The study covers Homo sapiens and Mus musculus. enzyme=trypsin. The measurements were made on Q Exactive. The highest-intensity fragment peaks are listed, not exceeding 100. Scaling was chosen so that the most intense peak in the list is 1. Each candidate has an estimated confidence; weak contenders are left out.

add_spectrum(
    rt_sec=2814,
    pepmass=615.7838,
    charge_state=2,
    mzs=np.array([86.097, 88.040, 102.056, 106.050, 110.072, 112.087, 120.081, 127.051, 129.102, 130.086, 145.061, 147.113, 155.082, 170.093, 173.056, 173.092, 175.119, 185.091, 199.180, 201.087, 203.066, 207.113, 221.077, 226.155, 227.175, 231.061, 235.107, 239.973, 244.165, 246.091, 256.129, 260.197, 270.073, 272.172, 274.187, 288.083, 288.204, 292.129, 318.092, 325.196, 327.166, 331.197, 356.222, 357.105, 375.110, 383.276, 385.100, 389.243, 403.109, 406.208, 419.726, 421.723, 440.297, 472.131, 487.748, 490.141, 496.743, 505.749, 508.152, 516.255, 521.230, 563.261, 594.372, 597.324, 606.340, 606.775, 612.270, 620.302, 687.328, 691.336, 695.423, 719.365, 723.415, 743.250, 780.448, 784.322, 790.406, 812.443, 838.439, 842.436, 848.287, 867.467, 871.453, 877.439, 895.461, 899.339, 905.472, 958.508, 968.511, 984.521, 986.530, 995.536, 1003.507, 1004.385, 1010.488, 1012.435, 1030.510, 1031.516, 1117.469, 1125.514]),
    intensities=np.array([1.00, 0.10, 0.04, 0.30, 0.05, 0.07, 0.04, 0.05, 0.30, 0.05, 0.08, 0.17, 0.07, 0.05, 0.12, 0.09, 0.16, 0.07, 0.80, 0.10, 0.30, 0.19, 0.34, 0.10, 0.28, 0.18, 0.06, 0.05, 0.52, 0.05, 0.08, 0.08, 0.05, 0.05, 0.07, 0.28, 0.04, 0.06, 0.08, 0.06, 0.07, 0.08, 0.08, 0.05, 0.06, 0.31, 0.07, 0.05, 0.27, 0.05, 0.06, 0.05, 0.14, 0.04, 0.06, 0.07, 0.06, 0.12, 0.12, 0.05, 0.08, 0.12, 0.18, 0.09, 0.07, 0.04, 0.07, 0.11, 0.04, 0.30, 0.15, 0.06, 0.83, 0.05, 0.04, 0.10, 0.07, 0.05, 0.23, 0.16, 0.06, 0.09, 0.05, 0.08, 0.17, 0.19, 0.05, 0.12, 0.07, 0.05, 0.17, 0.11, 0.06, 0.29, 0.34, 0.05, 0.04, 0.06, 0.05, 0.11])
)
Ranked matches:
* LIRGPGEN(+0.98)GDDS [high, 99%]
PTMs: deamidation on N8
Elemental formula: C49H79N15O22
Monoisotopic mass: 1229.5524 Da
Mass error: +0.5 ppm
Protein's organism: Homo sapiens
Ions assigned:
  86.097 imm. L/I
  88.040 y1-H2O+
  102.056 imm. E
  106.050 y1+
  112.087 imm. R-NH3
  145.061 internal N(+0.98)G-CO
  155.082 internal GP
  173.056 internal N(+0.98)G
  199.180 a2+
  203.066 y2-H2O+
  221.077 y2+
  227.175 b2+
  231.061 internal DD
  288.083 internal N(+0.98)GD
  318.092 y3-H2O+
  375.110 y4-H2O+
  383.276 b3+
  403.109 internal N(+0.98)GDD
  419.726 b8++
  440.297 b4+
  490.141 y5-H2O+
  496.743 b10-H2O++
  505.749 b10++
  508.152 y5+
  563.261 b11++
  594.372 b6+
  606.775 parent-H2O++
  695.423 a7+
  723.415 b7+
  838.439 b8+
  848.287 y9+
  867.467 a9+
  895.461 b9+
  1004.385 y10+
  1010.488 b10+
  1117.469 y11+
  1125.514 b11+